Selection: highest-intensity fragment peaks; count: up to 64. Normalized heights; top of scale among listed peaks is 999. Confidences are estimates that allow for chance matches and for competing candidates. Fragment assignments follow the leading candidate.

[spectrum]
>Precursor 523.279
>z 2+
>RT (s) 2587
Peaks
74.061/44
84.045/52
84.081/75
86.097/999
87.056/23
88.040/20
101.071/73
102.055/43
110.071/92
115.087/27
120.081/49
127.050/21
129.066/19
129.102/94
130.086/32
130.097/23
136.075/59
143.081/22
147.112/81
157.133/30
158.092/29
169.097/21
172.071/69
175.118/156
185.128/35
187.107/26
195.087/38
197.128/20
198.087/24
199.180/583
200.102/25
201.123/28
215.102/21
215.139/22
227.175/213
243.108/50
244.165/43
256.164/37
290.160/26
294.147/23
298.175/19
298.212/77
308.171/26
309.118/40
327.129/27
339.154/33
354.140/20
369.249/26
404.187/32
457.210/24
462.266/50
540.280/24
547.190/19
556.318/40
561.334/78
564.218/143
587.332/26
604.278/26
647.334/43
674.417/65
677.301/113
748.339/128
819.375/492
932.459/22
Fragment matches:
ion	m/z
imm. L/I	86.10
imm. N	87.06
imm. D	88.04
AA-CO internal	115.09
AA internal	143.08
IA-CO internal	157.13
y(1)-NH3	158.09
y(1)	175.12
IA internal	185.13
a(2)	199.18
b(2)	227.18
IAA internal	256.16
b(3)	298.21
y(5)++	339.15
b(4)	369.25
y(3)	404.19
y(4)-NH3	547.19
y(4)	564.22
y(5)	677.30
y(6)	748.34
y(7)	819.38
y(8)	932.46
Likeliest peptide: LIAAIC(cam)NDR [firm, 99%]
PTMs: carbamidomethylation on C6; Formula: C43H76N14O14S; Theoretical neutral mass: 1044.5386 Da; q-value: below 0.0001; Species: Sparus aurata; Precursor neutral mass: 1044.543 Da; Order not shown by the fragments: N7-D8

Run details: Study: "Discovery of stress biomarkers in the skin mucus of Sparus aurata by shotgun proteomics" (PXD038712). This one is from Sparus aurata. Recorded for this sample: material: skin mucus; treatment: hypoxia. The proteins were cleaved with trypsin. Spectra were acquired on Q Exactive.